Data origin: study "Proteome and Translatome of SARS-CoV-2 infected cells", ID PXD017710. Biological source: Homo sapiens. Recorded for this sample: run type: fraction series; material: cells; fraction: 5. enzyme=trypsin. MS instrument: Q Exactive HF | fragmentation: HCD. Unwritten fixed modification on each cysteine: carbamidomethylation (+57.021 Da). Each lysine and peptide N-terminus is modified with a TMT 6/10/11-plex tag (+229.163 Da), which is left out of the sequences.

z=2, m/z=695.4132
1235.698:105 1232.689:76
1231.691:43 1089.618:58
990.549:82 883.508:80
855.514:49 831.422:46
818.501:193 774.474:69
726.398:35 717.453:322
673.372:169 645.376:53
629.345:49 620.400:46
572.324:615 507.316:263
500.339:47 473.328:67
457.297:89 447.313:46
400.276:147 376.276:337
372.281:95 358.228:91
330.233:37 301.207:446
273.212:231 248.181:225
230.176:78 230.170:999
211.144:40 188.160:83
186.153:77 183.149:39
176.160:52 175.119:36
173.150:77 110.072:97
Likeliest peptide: AVGDTPIMK
Posterior probability: 99%
Mods: only the fixed ones; Formula: C56[13C]8H110N12[15N]2O17S; Monoisotopic mass: 1388.8103 Da; Mass error: +1.1 ppm; Matched intensity: 75%; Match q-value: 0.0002; Source protein: Ubiquitin-like protein ATG12 (ATG12, O94817); Protein's organism: Homo sapiens
Explained peaks: 376.276 (y1), 507.316 (y2), 620.400 (y3), 717.453 (y4), 818.501 (y5), 990.549 (y7), 1089.618 (y8), 301.207 (b1), 400.276 (b2), 457.297 (b3), 572.324 (b4), 673.372 (b5), 883.508 (b7), 273.212 (a1), 372.281 (a2), 645.376 (a5), 855.514 (a7), 183.149 (internal-PI-28), 211.144 (internal-PI), 230.170 (cleaved tag)